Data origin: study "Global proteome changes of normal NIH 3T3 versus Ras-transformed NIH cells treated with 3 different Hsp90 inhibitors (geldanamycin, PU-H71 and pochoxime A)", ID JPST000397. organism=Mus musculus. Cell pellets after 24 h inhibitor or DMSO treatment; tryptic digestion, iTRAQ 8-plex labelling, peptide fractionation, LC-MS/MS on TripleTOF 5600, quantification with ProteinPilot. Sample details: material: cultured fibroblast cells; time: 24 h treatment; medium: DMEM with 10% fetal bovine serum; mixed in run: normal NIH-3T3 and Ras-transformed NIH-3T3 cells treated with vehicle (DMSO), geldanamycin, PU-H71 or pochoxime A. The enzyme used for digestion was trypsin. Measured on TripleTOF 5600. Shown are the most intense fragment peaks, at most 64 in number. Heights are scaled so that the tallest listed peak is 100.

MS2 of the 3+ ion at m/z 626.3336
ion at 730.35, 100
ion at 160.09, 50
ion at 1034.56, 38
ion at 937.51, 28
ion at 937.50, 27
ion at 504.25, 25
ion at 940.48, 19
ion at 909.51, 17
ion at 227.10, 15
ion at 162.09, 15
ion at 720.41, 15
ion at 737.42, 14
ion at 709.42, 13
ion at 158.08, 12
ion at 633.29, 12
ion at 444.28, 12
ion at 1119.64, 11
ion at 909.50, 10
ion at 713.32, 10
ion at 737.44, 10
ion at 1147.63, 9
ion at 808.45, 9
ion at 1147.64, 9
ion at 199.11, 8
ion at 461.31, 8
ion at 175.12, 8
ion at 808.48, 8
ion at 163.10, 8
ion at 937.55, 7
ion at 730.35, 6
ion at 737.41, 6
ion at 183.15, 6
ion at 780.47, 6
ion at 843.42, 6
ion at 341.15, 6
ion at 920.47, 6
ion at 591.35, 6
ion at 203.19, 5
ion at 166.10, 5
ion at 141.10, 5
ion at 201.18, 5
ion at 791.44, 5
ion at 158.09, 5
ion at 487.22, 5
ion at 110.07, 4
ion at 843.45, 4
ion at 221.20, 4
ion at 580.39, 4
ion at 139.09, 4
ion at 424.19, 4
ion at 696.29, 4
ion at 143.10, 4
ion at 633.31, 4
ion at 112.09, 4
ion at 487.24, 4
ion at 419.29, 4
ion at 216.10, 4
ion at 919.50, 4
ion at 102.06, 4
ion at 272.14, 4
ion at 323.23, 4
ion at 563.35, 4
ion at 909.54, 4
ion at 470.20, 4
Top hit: [iTRAQ8plex]-RFEAEPLPENTNR
Probability: 0.99
Molecular formula: C74[13C]7H129N24[15N]O26
Calculated mass: 1875.9746 Da
Precursor mass error: +2.3 ppm
Bonds covered: 9 of 12
Measured neutral mass: 1875.979 Da
Residues the ladder does not order: F2-E3, N10-N12
Labelled peaks:
175.12,y1+
504.25,y4+
633.29,y5+
730.35,y6+
843.42,y7+
940.48,y8+
461.31,b1+
737.42,b3+
808.45,b4+
937.50,b5+
1034.56,b6+
1147.64,b7+
158.09,y1-NH3+
272.14,y2-NH3+
487.22,y4-NH3+
713.32,y6-NH3+
591.35,b2-NH3+
720.41,b3-NH3+
791.44,b4-NH3+
919.50,b5-H2O+
920.47,b5-NH3+
580.39,a2+
709.42,a3+
780.47,a4+
909.51,a5+
1119.64,a7+
199.11,internal-EP-CO
216.10,internal-NT
227.10,internal-EP
341.15,internal-PEN
102.06,immonium E
112.09,immonium R-NH3